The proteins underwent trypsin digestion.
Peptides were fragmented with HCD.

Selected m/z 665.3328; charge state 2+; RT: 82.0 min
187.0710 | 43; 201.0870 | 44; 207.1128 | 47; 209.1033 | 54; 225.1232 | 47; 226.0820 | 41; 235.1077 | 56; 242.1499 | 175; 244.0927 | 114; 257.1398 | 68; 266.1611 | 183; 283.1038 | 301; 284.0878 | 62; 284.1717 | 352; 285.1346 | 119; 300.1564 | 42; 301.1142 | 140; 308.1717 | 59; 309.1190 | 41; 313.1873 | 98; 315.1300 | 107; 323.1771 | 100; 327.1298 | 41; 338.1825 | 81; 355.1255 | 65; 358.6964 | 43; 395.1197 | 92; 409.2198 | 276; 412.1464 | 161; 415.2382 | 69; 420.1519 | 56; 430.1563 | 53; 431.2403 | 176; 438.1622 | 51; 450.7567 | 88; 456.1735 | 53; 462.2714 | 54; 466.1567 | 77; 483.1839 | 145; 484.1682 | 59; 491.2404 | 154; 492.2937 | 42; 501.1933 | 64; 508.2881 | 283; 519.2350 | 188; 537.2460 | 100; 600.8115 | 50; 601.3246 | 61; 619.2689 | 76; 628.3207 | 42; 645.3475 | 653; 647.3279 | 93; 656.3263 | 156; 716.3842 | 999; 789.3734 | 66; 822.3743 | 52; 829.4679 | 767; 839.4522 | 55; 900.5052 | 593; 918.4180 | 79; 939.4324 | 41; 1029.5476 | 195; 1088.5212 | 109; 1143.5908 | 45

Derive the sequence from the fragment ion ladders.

Precursor m/z 665.3328 at 2+ works out to 1328.651 Da neutral mass.

y series read C-terminus first; origin at water plus a proton (19.018):
y2 338.1825: +319.1647 = a mass that would fit R + Y
y3 409.2198: +71.0373 = A
y4 508.2881: +99.0683 = V
y5 645.3475: +137.0594 = H
y6 716.3842: +71.0367 = A
y7 829.4679: +113.0837 = L/I
y8 900.5052: +71.0373 = A
y9 1029.5476: +129.0424 = E
y10 1143.5908: +114.0432 = N
What is left from the last y ion to MH+: 186.07 = a mass that would fit W, or A + D, or E + G

Reading from the N-terminal end, the b series starts at a proton (1.007):
b? 187.0710: +186.0637 = a mass that would fit W, or A + D, or E + G
b? 301.1142: +114.0432 = N
b? 430.1563: +129.0421 = E
b? 501.1933: +71.0370 = A
b? 822.3743: +321.1810 = a gap (residues unknown)

Putting the steps together: {186.0637}NEALAHVA{319.1647}. This is not a full sequence. L = Leu or Ile.

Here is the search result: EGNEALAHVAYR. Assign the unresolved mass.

Gap 186.0637 -> EG (186.064)
Gap 319.1647 -> YR (319.164)
Total: 1328.647 Da calculated, 1328.651 Da from the precursor.

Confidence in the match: 0.99
Labelled peaks:
b2 187.0710
int. EA 201.0870
int. AY-CO 207.1128
int. AH 209.1033
int. NE-H2O 226.0820
int. AY 235.1077
int. NE 244.0927
b3-H2O 283.1038
b3-NH3 284.0878
b3 301.1142
int. AHV 308.1717
int. NEA 315.1300
y2 338.1825
y6++ 358.6964
y3 409.2198
b4-H2O 412.1464
y7++ 415.2382
b4 430.1563
y8++ 450.7567
b5-H2O 483.1839
b5-NH3 484.1682
b5 501.1933
y4 508.2881
y11++ 600.8115
y5-NH3 628.3207
y5 645.3475
precursor-H2O++ 656.3263
y6 716.3842
b8 822.3743
y7 829.4679
y8 900.5052
y9 1029.5476
y10 1143.5908